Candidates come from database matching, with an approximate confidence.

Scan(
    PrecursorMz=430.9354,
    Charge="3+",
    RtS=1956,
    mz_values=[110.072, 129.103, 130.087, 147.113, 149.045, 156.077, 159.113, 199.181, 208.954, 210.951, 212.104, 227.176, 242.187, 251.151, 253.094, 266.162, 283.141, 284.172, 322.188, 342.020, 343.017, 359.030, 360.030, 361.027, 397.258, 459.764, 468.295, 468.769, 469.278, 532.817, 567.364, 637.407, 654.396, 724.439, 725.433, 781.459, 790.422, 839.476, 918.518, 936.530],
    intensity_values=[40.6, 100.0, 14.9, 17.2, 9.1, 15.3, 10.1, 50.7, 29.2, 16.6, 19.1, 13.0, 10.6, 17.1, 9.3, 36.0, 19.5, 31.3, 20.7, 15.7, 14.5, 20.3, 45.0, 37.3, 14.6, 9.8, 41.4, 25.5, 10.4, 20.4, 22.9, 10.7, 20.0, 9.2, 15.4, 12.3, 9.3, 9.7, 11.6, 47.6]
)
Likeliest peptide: LLKPNASVALHK
Probability: 0.99
Competing matches: nothing close
Mods: none; Monoisotopic mass: 1289.7820 Da; Precursor mass error: +1.9 ppm; Explained intensity: 72%; Backbone bonds with an ion: 10 of 11; Observed mass: 1289.784 Da
Peak labels: [(110.072, "Imm-H"), (129.103, "y1-H2O"), (130.087, "y1-NH3"), (147.113, "y1"), (199.181, "a2"), (212.104, "internal PN"), (227.176, "b2"), (242.187, "internal LK"), (251.151, "internal LH"), (266.162, "y2-H2O"), (283.141, "internal PNA"), (284.172, "y2"), (322.188, "internal ALH"), (397.258, "y3"), (459.764, "y9-H2O++"), (468.295, "y4"), (468.769, "y9++"), (532.817, "y10++"), (567.364, "y5"), (637.407, "b6"), (654.396, "y6"), (724.439, "b7"), (725.433, "y7"), (839.476, "y8"), (918.518, "y9-H2O"), (936.530, "y9")]

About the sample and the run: The sample material stems from Homo sapiens. Fragmentation was carried out by HCD.